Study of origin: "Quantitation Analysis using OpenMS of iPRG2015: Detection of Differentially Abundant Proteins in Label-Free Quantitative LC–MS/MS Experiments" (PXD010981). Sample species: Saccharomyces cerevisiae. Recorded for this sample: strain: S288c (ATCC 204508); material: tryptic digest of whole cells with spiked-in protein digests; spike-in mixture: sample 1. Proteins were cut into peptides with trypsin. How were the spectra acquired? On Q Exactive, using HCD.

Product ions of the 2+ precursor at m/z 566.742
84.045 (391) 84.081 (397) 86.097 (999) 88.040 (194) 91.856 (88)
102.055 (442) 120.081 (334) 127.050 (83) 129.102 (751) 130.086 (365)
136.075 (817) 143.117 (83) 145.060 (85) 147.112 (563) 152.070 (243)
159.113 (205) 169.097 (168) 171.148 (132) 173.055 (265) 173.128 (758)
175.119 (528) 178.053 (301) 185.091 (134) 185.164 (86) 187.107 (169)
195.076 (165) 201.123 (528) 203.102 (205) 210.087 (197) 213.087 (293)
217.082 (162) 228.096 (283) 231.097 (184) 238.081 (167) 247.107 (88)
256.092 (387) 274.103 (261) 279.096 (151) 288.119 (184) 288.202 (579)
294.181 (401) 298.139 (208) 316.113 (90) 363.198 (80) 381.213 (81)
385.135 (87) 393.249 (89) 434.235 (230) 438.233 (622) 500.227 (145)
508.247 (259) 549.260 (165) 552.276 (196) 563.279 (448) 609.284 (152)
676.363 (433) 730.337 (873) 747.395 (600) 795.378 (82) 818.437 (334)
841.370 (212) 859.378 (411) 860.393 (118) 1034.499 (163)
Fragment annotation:
147.112  y1 +K
294.181  y2 +F
381.213  y3 +S
438.233  y4 +G
730.337  y6 +YE
859.378  y7 +E
173.055  b2 +DG
274.103  b3 +T
129.102  y1-H2O
130.086  y1-NH3
363.198  y3-H2O
549.260  y5-H2O
841.370  y7-H2O
500.227  y9-H2O²⁺
256.092  b3-H2O
385.135  b4-H2O
88.040  a1
145.060  a2
288.119  int(GTE)
84.045  imm E-H2O
84.081  imm K-NH3
102.055  imm E
120.081  imm F
136.075  imm Y
Potential peptides:
1. DGTEYEGSFK - 99%
PTMs: none
Elemental formula: C49H69N11O20
Calculated mass: 1131.4720 Da
Intensity explained: 45%
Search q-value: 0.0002
From protein: Intracellular protein transport protein USO1 (USO1, P25386)
Residues: 482-491
Observed mass: 1131.469 Da